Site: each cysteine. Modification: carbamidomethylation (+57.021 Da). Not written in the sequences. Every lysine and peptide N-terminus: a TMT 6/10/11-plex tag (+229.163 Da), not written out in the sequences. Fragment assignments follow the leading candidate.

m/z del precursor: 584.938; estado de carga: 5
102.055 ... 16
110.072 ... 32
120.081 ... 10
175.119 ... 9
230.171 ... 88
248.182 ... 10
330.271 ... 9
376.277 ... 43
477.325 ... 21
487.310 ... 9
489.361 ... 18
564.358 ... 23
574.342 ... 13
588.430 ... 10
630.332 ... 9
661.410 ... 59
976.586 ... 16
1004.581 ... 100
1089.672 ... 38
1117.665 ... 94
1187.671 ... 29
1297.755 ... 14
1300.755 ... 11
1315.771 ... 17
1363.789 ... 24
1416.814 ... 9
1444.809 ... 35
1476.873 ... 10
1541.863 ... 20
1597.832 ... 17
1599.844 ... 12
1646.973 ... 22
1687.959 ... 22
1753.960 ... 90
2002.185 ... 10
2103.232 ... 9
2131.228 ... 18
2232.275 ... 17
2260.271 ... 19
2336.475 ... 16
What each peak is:
376.277 → y1
477.325 → y2
564.358 → y3
661.410 → y4
1363.789 → y8
1476.873 → y9
1004.581 → b5
1117.665 → b6
1315.771 → b8
1444.809 → b9
2002.185 → b12
2131.228 → b13
2260.271 → b14
1297.755 → b8-18
976.586 → a5
1089.672 → a6
1416.814 → a9
2103.232 → a13
2232.275 → a14
487.310 → int EK
574.342 → int SEK
102.055 → Imm-E
230.171 → tag ion
Ranked matches:
1) NSSEKLPTELSKEEPSTK, very strong
PTMs: only the fixed ones
Molecular formula: C116[13C]16H222N26[15N]4O42
Monoisotopic mass: 2919.6576 Da
Explained intensity: 67%
Bond coverage: 11 of 17
Protein: Coilin (COIL, P38432)
Location: 270-287
Organism: Homo sapiens
Order not shown by the fragments: N1-K5, P7-T8, S11-K12

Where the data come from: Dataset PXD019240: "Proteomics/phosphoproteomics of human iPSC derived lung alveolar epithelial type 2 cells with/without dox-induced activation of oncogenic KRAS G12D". The biological material was derived from Homo sapiens. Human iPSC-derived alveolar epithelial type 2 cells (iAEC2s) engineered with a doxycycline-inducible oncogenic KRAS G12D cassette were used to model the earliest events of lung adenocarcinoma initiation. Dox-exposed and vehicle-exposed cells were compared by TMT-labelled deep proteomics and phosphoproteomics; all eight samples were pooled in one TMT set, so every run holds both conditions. Experimental condition: strain: iPSC line with NKX2-1 GFP and SFTPC tdTomato reporters; material: iPSC-derived alveolar epithelial type 2 cells; genotype: doxycycline-inducible KRAS G12D in AAVS1; extract: whole proteome; tmt mix: doxycycline vs vehicle. The sample was digested using trypsin. For these measurements the instrument was Q Exactive HF-X. Charge deconvolution was applied to those fragments whose charge was readable.